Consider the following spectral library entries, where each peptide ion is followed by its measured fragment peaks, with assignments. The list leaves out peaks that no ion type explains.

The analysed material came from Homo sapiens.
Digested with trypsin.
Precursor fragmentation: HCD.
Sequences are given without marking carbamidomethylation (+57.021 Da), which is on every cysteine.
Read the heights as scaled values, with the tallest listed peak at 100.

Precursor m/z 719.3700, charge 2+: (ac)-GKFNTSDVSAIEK
picco 101.1079: 2 = immonium K
picco 102.0555: 6 = immonium E
picco 120.0811: 16 = immonium F
picco 129.1024: 100 = y1-H2O
picco 130.0865: 30 = y1-NH3
picco 147.1131: 34 = y1
picco 210.1240: 34 = b2-H2O
picco 211.1082: 6 = b2-NH3
picco 216.0985: 9 = internal NT
picco 228.1346: 18 = b2
picco 258.1441: 23 = y2-H2O
picco 276.1546: 13 = y2
picco 357.1925: 6 = b3-H2O
picco 375.2027: 12 = b3
picco 389.2380: 9 = y3
picco 460.2747: 9 = y4
picco 489.2446: 2 = b4
picco 547.3096: 15 = y5
picco 646.3756: 9 = y6
picco 761.4084: 5 = y7
picco 848.4335: 13 = y8
picco 949.4863: 10 = y9
picco 1046.5093: 3 = y10-NH3
picco 1063.5323: 15 = y10
picco 1210.5967: 12 = y11
Certainty: high

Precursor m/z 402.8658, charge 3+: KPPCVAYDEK
picco 102.0551: 13 = immonium E
picco 129.1021: 100 = y1-H2O
picco 130.0862: 43 = y1-NH3
picco 133.0430: 17 = immonium C(cam)
picco 136.0756: 42 = immonium Y
picco 147.1126: 61 = y1
picco 195.1118: 8 = internal PP
picco 207.1122: 15 = internal AY-CO
picco 226.1549: 29 = b2
picco 230.0962: 8 = internal PC-CO
picco 235.1075: 7 = internal AY
picco 242.1226: 18 = b4++
picco 251.1025: 8 = internal YD-CO
picco 258.0901: 9 = internal PC
picco 258.1443: 63 = y2-H2O
picco 276.1549: 62 = y2
picco 279.0970: 13 = internal YD
picco 323.2076: 7 = b3
picco 350.1335: 17 = internal AYD
picco 355.1411: 16 = internal PPC
picco 373.1707: 7 = y3-H2O
picco 391.1812: 32 = y3
picco 454.2138: 11 = internal PPCV
picco 457.2115: 7 = b8-H2O++
picco 483.2379: 74 = b4
picco 554.2428: 55 = y4
picco 582.3069: 34 = b5
picco 625.2807: 52 = y5
Certainty: very high